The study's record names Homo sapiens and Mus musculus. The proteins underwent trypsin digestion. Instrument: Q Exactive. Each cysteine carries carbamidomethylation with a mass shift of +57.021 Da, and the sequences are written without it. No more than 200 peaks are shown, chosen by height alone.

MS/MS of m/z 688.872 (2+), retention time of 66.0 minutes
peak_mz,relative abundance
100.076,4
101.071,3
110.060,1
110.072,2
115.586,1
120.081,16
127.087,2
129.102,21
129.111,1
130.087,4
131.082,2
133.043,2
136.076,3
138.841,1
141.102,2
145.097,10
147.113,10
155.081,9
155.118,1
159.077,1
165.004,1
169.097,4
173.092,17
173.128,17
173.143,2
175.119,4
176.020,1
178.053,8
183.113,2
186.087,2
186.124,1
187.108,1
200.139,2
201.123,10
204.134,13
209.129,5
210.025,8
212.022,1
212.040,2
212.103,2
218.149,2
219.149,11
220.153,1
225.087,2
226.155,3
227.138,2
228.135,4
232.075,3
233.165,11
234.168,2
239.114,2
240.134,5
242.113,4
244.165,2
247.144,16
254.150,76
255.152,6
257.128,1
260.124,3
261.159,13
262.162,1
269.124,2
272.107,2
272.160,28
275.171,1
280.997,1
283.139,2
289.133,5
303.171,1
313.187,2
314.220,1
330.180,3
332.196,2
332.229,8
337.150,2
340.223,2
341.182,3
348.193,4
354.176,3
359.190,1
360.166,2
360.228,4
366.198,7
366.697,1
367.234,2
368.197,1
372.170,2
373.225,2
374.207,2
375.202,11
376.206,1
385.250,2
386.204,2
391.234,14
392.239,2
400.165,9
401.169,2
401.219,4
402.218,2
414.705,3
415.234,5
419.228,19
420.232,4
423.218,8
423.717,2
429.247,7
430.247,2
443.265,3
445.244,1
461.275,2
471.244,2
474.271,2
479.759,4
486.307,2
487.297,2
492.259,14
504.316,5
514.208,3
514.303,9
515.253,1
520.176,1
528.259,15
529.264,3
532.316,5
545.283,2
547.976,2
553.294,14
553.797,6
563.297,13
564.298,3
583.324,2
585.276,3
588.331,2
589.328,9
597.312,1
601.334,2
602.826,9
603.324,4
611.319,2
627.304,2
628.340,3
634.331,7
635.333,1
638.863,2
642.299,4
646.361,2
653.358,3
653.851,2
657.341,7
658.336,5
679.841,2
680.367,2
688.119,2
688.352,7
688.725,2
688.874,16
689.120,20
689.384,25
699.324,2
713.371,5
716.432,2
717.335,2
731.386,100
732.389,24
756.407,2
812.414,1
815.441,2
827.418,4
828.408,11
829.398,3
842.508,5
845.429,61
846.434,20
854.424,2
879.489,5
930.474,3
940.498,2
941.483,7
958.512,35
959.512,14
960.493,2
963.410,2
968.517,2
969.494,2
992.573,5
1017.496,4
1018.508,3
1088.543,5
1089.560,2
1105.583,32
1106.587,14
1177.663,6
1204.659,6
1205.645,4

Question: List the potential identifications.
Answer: ATVFLNPAACKGK (99%)

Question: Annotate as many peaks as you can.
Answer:
120.081,immonium F
129.102,y1-H2O
130.087,y1-NH3
133.043,immonium C(cam)
141.102,internal-PA-CO
145.097,a2
147.113,y1
155.081,b2-H2O
169.097,internal-PA
173.092,b2
173.128,internal-TV-CO
183.113,internal-TV-H2O
186.124,y2-H2O
187.108,y2-NH3
200.139,internal-LN-CO
201.123,internal-TV
204.134,y2
212.103,internal-NP
219.149,internal-VF-CO
220.153,internal-VF-CO M+1
228.135,internal-LN
232.075,internal-AC
233.165,internal-FL-CO
234.168,internal-FL-CO M+1
240.134,internal-PAA
244.165,a3
247.144,internal-VF
254.150,b3-H2O
255.152,b3-H2O M+1
261.159,internal-FL
262.162,internal-FL M+1
272.160,b3
283.139,internal-NPA
289.133,internal-CK
314.220,y3-H2O
330.180,internal-TVF-H2O
332.229,y3
348.193,internal-TVF
354.176,internal-NPAA
360.228,internal-VFL
366.198,y7^2
366.697,y7^2 M+1
375.202,internal-FLN
376.206,internal-FLN M+1
391.234,a4
392.239,a4 M+1
400.165,internal-PAAC
401.169,internal-PAAC M+1
401.219,b4-H2O
414.705,y8-NH3^2
419.228,b4
420.232,b4 M+1
423.218,y8^2
423.717,y8^2 M+1
461.275,internal-TVFL
471.244,y9-NH3^2
474.271,internal-VFLN
479.759,y9^2
492.259,y4
504.316,a5
514.303,b5-H2O
528.259,internal-PAACK
529.264,internal-PAACK M+1
532.316,b5
553.294,y10^2
553.797,y10^2 M+1
563.297,y5
564.298,y5 M+1
602.826,y11^2
603.324,y11^2 M+1
628.340,b6-H2O
634.331,y6
635.333,y6 M+1
646.361,b6
653.358,y12^2
688.874,parent^2
731.386,y7
732.389,y7 M+1
828.408,y8-NH3
845.429,y8
846.434,y8 M+1
941.483,y9-NH3
958.512,y9
959.512,y9 M+1
1105.583,y10
1106.587,y10 M+1
1204.659,y11

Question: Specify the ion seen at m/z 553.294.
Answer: The peak at m/z 553.294 is assigned to y10^2, which represents the last 10 residues (FLNPAACKGK), charge 2+.

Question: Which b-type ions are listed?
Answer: b2, b3, b4, b5 and b6.